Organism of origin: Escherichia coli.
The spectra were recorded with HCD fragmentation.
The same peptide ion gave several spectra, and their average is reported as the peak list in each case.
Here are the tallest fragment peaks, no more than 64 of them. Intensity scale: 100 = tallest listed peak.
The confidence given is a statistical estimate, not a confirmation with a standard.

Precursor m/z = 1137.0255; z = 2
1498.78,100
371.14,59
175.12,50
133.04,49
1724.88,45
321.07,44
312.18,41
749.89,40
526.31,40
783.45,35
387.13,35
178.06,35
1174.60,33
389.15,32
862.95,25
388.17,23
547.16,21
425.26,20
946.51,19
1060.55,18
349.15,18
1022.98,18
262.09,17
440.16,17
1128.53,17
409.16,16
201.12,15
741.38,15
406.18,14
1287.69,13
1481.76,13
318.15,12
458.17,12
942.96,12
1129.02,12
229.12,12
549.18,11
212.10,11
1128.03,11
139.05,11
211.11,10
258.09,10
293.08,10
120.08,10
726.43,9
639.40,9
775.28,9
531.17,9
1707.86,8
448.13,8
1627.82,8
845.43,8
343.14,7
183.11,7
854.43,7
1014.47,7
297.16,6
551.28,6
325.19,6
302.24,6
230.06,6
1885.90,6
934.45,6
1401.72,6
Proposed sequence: EVC(+57.02)C(+57.02)PEPNLNNYGSITLHR [99%]
Monoisotopic mass: 2272.0365 Da
Share of listed intensity explained: 80%
Bond coverage: 17 of 18
Order taken from the database: E1-V2
Annotation: 133.04 [C(cam) immonium], 175.12 [y1], 201.12 [a2], 211.11 [b2-H2O], 212.10 [internal PN], 229.12 [b2], 258.09 [internal C(+57.02)P], 293.08 [internal C(+57.02)C(+57.02)-CO], 312.18 [y2], 321.07 [internal C(+57.02)C(+57.02)], 325.19 [internal PNL], 371.14 [b3-H2O], 387.13 [internal C(+57.02)PE], 389.15 [b3], 425.26 [y3], 526.31 [y4], 531.17 [b4-H2O], 547.16 [internal C(+57.02)C(+57.02)PE], 549.18 [b4], 551.28 [internal PEPNL], 639.40 [y5], 726.43 [y6], 741.38 [y13-NH3(2+)], 749.89 [y13(2+)], 775.28 [b6], 783.45 [y7], 854.43 [y15-NH3(2+)], 862.95 [y15(2+)], 934.45 [y16-NH3(2+)], 942.96 [y16(2+)], 946.51 [y8], 1014.47 [y17-NH3(2+)], 1022.98 [y17(2+)], 1060.55 [y9], 1128.03 [parent-H2O(2+)], 1128.53 [parent-H2O(2+) isotope], 1129.02 [parent-H2O(2+) 2nd isotope], 1174.60 [y10], 1287.69 [y11], 1401.72 [y12], 1481.76 [y13-NH3], 1498.78 [y13], 1627.82 [y14], 1707.86 [y15-NH3], 1724.88 [y15]